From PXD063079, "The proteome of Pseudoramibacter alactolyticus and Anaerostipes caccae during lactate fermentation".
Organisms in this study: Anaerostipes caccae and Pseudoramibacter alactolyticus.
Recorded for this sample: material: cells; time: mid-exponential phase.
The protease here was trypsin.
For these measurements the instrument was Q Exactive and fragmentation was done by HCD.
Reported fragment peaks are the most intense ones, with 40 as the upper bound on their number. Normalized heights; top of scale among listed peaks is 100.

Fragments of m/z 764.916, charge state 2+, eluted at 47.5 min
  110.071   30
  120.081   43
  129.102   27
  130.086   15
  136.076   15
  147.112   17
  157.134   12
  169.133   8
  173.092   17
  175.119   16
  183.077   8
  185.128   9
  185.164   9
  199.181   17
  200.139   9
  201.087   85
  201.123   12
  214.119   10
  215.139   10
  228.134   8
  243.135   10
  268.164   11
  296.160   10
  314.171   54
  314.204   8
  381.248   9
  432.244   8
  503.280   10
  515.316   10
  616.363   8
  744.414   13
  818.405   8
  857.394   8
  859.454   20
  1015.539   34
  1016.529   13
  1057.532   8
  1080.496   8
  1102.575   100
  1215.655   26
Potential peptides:
- EALISGVDQLADAVK | 99%
Mods: none; Elemental formula: C66H113N17O24; Theoretical neutral mass: 1527.8144 Da; Cleavages seen: 10 of 14; Species: Pseudoramibacter alactolyticus; Observed mass: 1527.817 Da; Stretches of unproven order: E1-A2, G6-V7, D12-V14
Matched peaks: {"y1": 147.112, "y4": 432.244, "y5": 503.280, "y6": 616.363, "y7": 744.414, "y8": 859.454, "y10": 1015.539, "y11": 1102.575, "y12": 1215.655, "b2": 201.087, "b3": 314.171, "y1-H2O": 129.102, "y1-NH3": 130.086, "b2-H2O": 183.077, "b3-H2O": 296.160, "a2": 173.092, "internal AL-CO": 157.134, "internal AL": 185.128, "internal IS": 201.123, "internal LIS": 314.204}